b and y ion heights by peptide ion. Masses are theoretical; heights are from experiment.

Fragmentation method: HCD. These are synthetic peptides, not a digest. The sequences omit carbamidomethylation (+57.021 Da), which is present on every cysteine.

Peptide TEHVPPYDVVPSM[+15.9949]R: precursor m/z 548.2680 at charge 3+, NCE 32
175.12; 445 y1 | 253.62; 2346 y4^2 | 282.64; 258 b5^2 | 303.16; 316 y5^2 | 331.17; 438 b6^2 | 368.16; 1332 b3 | 409.19; 464 y3 | 412.70; 70 b7^2
467.22; 2334 b4 | 470.21; 1847 b8^2 | 506.24; 10000 y4 | 519.75; 459 b9^2 | 564.28; 754 b5 | 605.31; 1505 y5 | 661.32; 115 b12^2 | 661.33; 115 b6
704.38; 486 y6 | 819.40; 515 y7 | 824.39; 340 b7 | 939.42; 4265 b8 | 982.47; 90 y8 | 1038.49; 2056 b9

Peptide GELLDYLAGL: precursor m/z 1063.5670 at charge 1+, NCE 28
132.10; 511 y1 | 187.07; 2272 b2 | 189.12; 1049 y2 | 260.16; 1876 y3 | 300.16; 10000 b3 | 373.24; 1306 y4 | 413.24; 3372 b4 | 528.27; 3823 b5
536.31; 1605 y5 | 651.33; 458 y6 | 691.33; 7876 b6 | 804.41; 2488 b7 | 875.45; 1273 b8

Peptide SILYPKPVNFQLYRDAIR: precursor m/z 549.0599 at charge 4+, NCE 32
175.12; 370 y1 | 201.12; 1853 b2 | 288.20; 25 y2 | 314.21; 437 b3 | 359.24; 486 y3 | 397.22; 21 y6^2 | 453.76; 94 y7^2 | 474.27; 41 y4
477.27; 27 b4 | 497.94; 645 y12^3 | 517.79; 126 y8^2 | 540.64; 775 y13^3 | 572.99; 2086 y14^3 | 573.99; 186 b14^3 | 591.32; 202 y9^2 | 627.34; 1658 y15^3
648.35; 548 y10^2 | 665.04; 999 y16^3 | 697.88; 256 y11^2 | 746.41; 10000 y12^2 | 810.45; 766 y13^2 | 858.98; 3398 y14^2 | 860.48; 385 b14^2 | 940.51; 51 y15^2

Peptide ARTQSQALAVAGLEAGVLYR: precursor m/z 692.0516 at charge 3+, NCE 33
175.12; 3232 y1 | 338.18; 1532 y2 | 372.19; 2173 b7^2 | 428.74; 3833 b8^2 | 451.27; 2070 y3 | 457.25; 1077 b4 | 464.25; 4988 b9^2 | 513.79; 1735 b10^2
549.31; 1146 b11^2 | 550.33; 1206 y4 | 577.82; 1709 b12^2 | 607.36; 6567 y5 | 672.34; 1112 b6 | 678.39; 5952 y6 | 743.38; 4954 b7 | 807.44; 6387 y7
856.46; 2959 b8 | 920.52; 2598 y8 | 927.50; 8623 b9 | 977.54; 10000 y9 | 1026.57; 2253 b10 | 1048.58; 5869 y10 | 1097.61; 1232 b11 | 1147.65; 1202 y11
1154.63; 3201 b12

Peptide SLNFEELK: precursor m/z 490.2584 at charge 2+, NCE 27
147.11; 412 y1 | 201.12; 2744 b2 | 260.20; 728 y2 | 315.17; 388 b3 | 333.18; 47 y5^2 | 389.24; 450 y3 | 390.20; 179 y6^2 | 446.74; 203 y7^2
462.23; 84 b4 | 518.28; 980 y4 | 591.28; 17 b5 | 665.35; 2207 y5 | 720.32; 42 b6 | 779.39; 10000 y6 | 833.40; 18 b7 | 892.48; 159 y7